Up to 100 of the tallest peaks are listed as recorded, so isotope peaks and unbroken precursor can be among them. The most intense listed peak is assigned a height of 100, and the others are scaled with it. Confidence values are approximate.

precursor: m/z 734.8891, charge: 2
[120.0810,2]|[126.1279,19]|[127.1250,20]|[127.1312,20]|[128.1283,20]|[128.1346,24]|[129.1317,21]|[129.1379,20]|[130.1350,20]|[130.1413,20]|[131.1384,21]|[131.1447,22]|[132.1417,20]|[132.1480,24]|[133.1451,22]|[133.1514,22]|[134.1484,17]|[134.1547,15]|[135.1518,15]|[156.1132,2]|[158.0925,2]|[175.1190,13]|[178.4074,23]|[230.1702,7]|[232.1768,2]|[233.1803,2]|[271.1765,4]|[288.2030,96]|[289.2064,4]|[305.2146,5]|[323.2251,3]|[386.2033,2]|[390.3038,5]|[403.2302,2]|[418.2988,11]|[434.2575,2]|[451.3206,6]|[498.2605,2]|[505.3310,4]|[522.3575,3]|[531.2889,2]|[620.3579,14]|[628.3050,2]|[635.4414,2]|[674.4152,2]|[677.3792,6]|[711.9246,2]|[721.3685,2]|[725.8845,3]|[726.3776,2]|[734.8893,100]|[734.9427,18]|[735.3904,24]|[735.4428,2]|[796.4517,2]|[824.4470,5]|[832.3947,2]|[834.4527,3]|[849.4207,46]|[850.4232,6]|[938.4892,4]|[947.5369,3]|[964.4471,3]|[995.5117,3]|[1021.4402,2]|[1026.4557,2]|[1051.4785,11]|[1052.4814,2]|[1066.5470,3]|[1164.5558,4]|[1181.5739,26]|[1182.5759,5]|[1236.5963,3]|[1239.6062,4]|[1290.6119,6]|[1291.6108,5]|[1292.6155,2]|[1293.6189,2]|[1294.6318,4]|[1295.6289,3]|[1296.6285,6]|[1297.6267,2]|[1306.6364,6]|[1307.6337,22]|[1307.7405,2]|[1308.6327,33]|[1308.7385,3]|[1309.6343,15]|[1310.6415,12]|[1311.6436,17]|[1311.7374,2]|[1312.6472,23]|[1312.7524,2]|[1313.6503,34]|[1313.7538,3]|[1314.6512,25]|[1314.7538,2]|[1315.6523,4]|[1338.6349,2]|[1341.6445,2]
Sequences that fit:
- (+304.21)-LSDGFNGADLR | confident, 99%
Mods: a TMTpro tag on the N-terminus; Formula: C57[13C]7H102N16[15N]2O21; Error: -0.4 ppm; Share of listed intensity explained: 70%; Cleavages seen: 10 of 10; From protein: 26S proteasome regulatory subunit 10B (PSMC6, P62333); Taxon: Homo sapiens
Fragment annotation: 175.1190 = y1+ +R, 288.2030 = y2+ +L, 403.2302 = y3+ +D, 531.2889 = y5+ +GA, 849.4207 = y8+ +GFN, 964.4471 = y9+ +D, 1051.4785 = y10+ +S, 418.2988 = b1+ +(+304.21)-L, 505.3310 = b2+ +S, 620.3579 = b3+ +D, 677.3792 = b4+ +G, 824.4470 = b5+ +F, 938.4892 = b6+ +N, 995.5117 = b7+ +G, 1066.5470 = b8+ +A, 1181.5739 = b9+ +D, 158.0925 = y1-NH3+, 271.1765 = y2-NH3+, 386.2033 = y3-NH3+, 628.3050 = y6-NH3+, 832.3947 = y8-NH3+, 1164.5558 = b9-NH3+, 390.3038 = a1+, 796.4517 = a5+, 725.8845 = p-H2O++, 734.8893 = p++, 120.0810 = immonium F, 305.2146 = cleaved tag, 126.1279 = tag reporter, 127.1250 = tag reporter, 127.1312 = tag reporter, 128.1283 = tag reporter, 128.1346 = tag reporter, 129.1317 = tag reporter, 129.1379 = tag reporter, 130.1350 = tag reporter, 130.1413 = tag reporter, 131.1384 = tag reporter, 131.1447 = tag reporter, 132.1417 = tag reporter, 132.1480 = tag reporter, 133.1451 = tag reporter, 133.1514 = tag reporter, 134.1484 = tag reporter, 134.1547 = tag reporter, 135.1518 = tag reporter, 289.2064 = y2+ 13C, 735.3904 = p++ 13C, 850.4232 = y8+ 13C, 1052.4814 = y10+ 13C, 1182.5759 = b9+ 13C
Further peaks fit a co-eluting peptide: (+304.21)-EAESLIAK(+304.21) (2+), giving 451.3206 = y1+, 522.3575 = y2+, 635.4414 = y3+, 721.3685 = b4+, 834.4527 = b5+, 947.5369 = b6+

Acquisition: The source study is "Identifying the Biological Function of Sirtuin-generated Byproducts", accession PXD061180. The sample was prepared from Homo sapiens. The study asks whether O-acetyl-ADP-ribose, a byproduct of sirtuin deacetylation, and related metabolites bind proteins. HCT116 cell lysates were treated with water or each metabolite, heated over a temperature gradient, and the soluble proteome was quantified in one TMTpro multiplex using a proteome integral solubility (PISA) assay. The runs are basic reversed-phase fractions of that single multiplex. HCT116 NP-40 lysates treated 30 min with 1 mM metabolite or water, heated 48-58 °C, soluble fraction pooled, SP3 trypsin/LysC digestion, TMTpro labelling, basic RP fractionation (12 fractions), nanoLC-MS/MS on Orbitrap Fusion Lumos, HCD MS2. The digest was prepared with trypsin. Tandem mass spectra were obtained on Orbitrap Fusion Lumos by means of HCD fragmentation.